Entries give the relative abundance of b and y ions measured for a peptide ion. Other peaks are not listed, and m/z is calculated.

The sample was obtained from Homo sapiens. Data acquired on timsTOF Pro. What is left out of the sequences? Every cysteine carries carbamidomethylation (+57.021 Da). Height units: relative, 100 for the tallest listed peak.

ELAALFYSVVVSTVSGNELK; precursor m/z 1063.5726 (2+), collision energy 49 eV
Masse 243.1339, Int. 100 = b2 / Masse 314.1711, Int. 78 = b3 / Masse 385.2082, Int. 90 = b4 / Masse 498.2922, Int. 70 = b5 / Masse 560.3038, Int. 30 = y5 / Masse 645.3607, Int. 30 = b6 / Masse 647.3359, Int. 69 = y6 / Masse 746.4043, Int. 16 = y7 /
Masse 808.4240, Int. 15 = b7 / Masse 847.4520, Int. 31 = y8 / Masse 934.4840, Int. 33 = y9 / Masse 1231.6892, Int. 30 = y12

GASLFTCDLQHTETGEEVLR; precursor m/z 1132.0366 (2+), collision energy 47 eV
Masse 476.2504, Int. 33 = b5 / Masse 516.3140, Int. 19 = y4 / Masse 577.2980, Int. 74 = b6 / Masse 645.3566, Int. 23 = y5 / Masse 803.4258, Int. 100 = y7 / Masse 932.4683, Int. 34 = y8 / Masse 965.4397, Int. 84 = b9 / Masse 1033.5160, Int. 14 = y9 /
Masse 1093.4983, Int. 17 = b10 / Masse 1686.7751, Int. 16 = y14

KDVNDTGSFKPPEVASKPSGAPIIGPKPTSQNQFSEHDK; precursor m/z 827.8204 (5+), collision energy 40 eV
Masse 262.1397, Int. 78 = y2 / Masse 399.1987, Int. 45 = y3 / Masse 502.7253, Int. 63 = y8²⁺ / Masse 528.2413, Int. 59 = y4 / Masse 566.7545, Int. 41 = y9²⁺ / Masse 572.2675, Int. 85 = b5 / Masse 595.2960, Int. 100 = b11²⁺ / Masse 610.2706, Int. 46 = y10²⁺ /
Masse 615.2733, Int. 57 = y5 / Masse 673.3151, Int. 61 = b6 / Masse 708.3437, Int. 26 = b13²⁺ / Masse 709.3207, Int. 73 = y12²⁺ / Masse 730.3366, Int. 10 = b7 / Masse 757.8779, Int. 84 = b14²⁺ / Masse 762.3417, Int. 50 = y6 / Masse 793.3965, Int. 46 = b15²⁺ /
Masse 817.3687, Int. 26 = b8 / Masse 821.8947, Int. 96 = y14²⁺ / Masse 836.9125, Int. 23 = b16²⁺ / Masse 850.4053, Int. 88 = y15²⁺ / Masse 890.4003, Int. 25 = y7 / Masse 900.9600, Int. 59 = b17²⁺ / Masse 906.9474, Int. 45 = y16²⁺ / Masse 963.4894, Int. 68 = y17²⁺ /
Masse 964.4371, Int. 75 = b9 / Masse 1004.4432, Int. 54 = y8 / Masse 1012.0158, Int. 60 = y18²⁺ / Masse 1047.5343, Int. 37 = y19²⁺ / Masse 1057.0316, Int. 83 = b21²⁺ / Masse 1092.5320, Int. 24 = b10 / Masse 1105.5580, Int. 49 = b22²⁺ / Masse 1132.5018, Int. 10 = y9 /
Masse 1162.1001, Int. 45 = b23²⁺ / Masse 1168.0875, Int. 70 = y22²⁺ / Masse 1311.1696, Int. 47 = y25²⁺ / Masse 1417.6343, Int. 77 = y12 / Masse 1514.7485, Int. 10 = b14 / Masse 1585.7856, Int. 10 = b15